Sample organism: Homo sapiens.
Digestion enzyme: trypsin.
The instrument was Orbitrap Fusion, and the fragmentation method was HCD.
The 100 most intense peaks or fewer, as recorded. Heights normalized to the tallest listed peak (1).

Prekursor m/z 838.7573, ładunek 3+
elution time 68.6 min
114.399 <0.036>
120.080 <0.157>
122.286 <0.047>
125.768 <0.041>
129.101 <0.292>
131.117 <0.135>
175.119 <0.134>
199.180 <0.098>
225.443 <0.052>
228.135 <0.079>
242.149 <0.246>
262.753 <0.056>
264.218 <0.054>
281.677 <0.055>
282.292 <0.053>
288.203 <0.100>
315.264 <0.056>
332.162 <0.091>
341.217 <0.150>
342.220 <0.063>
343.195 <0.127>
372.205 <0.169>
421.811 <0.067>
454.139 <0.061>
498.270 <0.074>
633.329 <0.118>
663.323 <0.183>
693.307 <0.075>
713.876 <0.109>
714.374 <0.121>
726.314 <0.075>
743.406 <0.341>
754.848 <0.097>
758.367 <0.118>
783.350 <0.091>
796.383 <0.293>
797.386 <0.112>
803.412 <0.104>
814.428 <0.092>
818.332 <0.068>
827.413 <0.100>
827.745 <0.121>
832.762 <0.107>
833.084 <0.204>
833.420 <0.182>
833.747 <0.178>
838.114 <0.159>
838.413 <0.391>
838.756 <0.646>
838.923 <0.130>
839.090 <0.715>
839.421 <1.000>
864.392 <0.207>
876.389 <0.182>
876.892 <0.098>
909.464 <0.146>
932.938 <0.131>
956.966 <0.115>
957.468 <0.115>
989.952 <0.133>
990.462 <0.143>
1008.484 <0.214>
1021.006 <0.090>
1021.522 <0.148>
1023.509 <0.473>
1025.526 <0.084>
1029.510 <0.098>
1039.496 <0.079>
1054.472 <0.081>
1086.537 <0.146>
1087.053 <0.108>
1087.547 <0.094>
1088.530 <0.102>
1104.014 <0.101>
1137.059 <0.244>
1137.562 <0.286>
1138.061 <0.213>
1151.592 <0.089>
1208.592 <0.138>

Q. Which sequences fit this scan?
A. LQTMKEELDFQKNIYSEELR [firm, 99%]

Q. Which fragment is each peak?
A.
175.12 → y1
288.20 → y2
796.38 → y6
909.46 → y7
1023.51 → y8
1151.59 → y9
713.88 → y11++
956.97 → y15++
1021.01 → y16++
1086.54 → y17++
1137.06 → y18++
242.15 → b2
343.20 → b3
1088.53 → b9
832.76 → prec-H2O+++
833.08 → prec-NH3+++
838.76 → prec+++
120.08 → F immonium
714.37 → y11++ isotope
797.39 → y6 isotope
833.42 → prec-NH3+++ isotope
833.75 → prec-NH3+++ 2nd isotope
839.09 → prec+++ isotope
839.42 → prec+++ 2nd isotope
957.47 → y15++ isotope
1137.56 → y18++ isotope
1138.06 → y18++ 2nd isotope

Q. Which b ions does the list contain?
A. b2, b3 and b9.